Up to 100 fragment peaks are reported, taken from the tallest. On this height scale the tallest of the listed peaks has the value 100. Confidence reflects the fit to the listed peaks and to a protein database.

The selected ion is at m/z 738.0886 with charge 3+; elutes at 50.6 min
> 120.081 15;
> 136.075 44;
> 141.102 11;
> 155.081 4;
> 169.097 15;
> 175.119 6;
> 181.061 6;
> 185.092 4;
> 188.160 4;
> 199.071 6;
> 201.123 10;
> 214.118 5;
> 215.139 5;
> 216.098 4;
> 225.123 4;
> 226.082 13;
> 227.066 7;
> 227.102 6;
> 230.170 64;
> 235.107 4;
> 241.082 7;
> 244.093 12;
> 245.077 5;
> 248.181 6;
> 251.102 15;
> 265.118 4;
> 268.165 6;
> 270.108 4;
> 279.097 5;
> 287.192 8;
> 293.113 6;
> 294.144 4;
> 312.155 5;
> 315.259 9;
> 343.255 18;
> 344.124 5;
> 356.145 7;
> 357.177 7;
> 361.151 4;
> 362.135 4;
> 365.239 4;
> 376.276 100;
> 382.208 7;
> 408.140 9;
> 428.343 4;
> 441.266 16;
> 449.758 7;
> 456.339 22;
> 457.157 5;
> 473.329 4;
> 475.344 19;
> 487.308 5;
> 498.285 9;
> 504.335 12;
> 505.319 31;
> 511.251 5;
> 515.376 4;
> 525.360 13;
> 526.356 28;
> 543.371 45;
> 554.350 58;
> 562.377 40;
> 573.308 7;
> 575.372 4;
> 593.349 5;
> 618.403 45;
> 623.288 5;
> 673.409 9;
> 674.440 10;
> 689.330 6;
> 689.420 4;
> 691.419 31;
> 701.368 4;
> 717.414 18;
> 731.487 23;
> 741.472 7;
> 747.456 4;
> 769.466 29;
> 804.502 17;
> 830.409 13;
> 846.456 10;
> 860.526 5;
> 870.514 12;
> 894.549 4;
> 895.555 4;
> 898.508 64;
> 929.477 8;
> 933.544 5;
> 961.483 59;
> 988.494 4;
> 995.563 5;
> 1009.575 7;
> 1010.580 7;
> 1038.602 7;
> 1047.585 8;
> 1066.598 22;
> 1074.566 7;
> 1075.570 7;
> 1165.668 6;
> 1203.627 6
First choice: [TMT6plex]-LLSPEEPAVNELESVK[TMT6plex]
Probability: 99%
Mods: a TMT 6/10/11-plex tag on the N-terminus and a TMT 6/10/11-plex tag on K16; Elemental formula: C93[13C]8H168N20[15N]2O32; Monoisotopic mass: 2211.2404 Da; Precursor mass error: +1.6 ppm; Matched intensity: 45%; Bonds covered: 14 of 15; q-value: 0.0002; Taxon: Rattus norvegicus; Observed mass: 2211.244 Da
Ions assigned: 376.276 y1, 230.170 cleaved tag, 898.508 b6, 543.371 b3, 562.377 y3, 691.419 y4, 769.466 b5, 456.339 b2, 1066.598 b8, 475.344 y2, 343.255 b1, 804.502 y5, 525.360 b3-H2O, 870.514 a6, 315.259 a1, 673.409 y4-H2O, 1047.585 y7, 356.145 int. PEE, 741.472 a5, 382.208 int. PAVN, 357.177 int. NEL, 1038.602 a8, 1165.668 b9, 268.165 int. PAV, 995.563 b7, 511.251 int. PAVNE, 933.544 y6, 428.343 a2, 515.376 a3

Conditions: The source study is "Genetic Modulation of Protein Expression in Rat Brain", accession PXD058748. The material is from Rattus norvegicus. Sample conditions: material: whole brain. The proteins had been digested by trypsin. Spectra were acquired by HCD fragmentation; the instrument was Orbitrap Fusion.